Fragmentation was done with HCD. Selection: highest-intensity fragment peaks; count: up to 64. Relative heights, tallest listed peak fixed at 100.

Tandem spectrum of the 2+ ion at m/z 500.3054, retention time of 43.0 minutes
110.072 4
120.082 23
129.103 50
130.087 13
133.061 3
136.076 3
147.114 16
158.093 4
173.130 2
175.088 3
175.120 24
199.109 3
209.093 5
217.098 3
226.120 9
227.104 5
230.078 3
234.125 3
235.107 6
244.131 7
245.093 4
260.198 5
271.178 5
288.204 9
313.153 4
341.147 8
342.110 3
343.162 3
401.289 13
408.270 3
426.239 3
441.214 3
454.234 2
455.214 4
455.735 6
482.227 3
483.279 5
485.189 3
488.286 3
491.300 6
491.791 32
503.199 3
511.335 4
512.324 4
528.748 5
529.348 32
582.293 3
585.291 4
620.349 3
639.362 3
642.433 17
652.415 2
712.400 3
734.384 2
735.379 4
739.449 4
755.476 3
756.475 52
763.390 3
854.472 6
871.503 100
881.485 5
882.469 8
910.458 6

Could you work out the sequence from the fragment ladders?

The precursor's neutral mass is 998.596 Da, given m/z 500.3054 and charge 2+.

y series, C-terminal residue first, counted from water plus a proton (19.018):
y1 175.120: +156.102 = R
y2 288.204: +113.084 = L/I
y3 401.289: +113.085 = L/I
y4 529.348: +128.059 = Q
y5 642.433: +113.085 = L/I
y6 756.475: +114.042 = N
y7 871.503: +115.028 = D
Remaining mass between the last y ion and MH+: 128.10 = K

b ions, from the N-terminus, starting at a proton (1.007):
b2 244.131: +243.124 = perhaps D + K, or R + S (order unknown)
b(n) 712.400: +468.269 = a gap that this step does not resolve
Remainder from the last b ion to MH+ minus water: 269.19 = perhaps L/I + R (order unknown)

Matched to KDNLQILR, 998.587 Da calc. The steps do not tell L from I, so the letters chosen there are not shown by the ladders.

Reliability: 0.99
Explained peaks: 158.093 [y1-NH3]; 175.120 [y1]; 226.120 [b2-H2O]; 227.104 [b2-NH3]; 230.078 [internal DN]; 244.131 [b2]; 271.178 [y2-NH3]; 288.204 [y2]; 341.147 [b3-NH3]; 343.162 [internal DNL]; 401.289 [y3]; 454.234 [b4-NH3]; 491.300 [parent-H2O^2+]; 491.791 [parent-NH3^2+]; 511.335 [y4-H2O]; 512.324 [y4-NH3]; 529.348 [y4]; 582.293 [b5-NH3]; 642.433 [y5]; 712.400 [b6]; 739.449 [y6-NH3]; 756.475 [y6]; 854.472 [y7-NH3]; 871.503 [y7]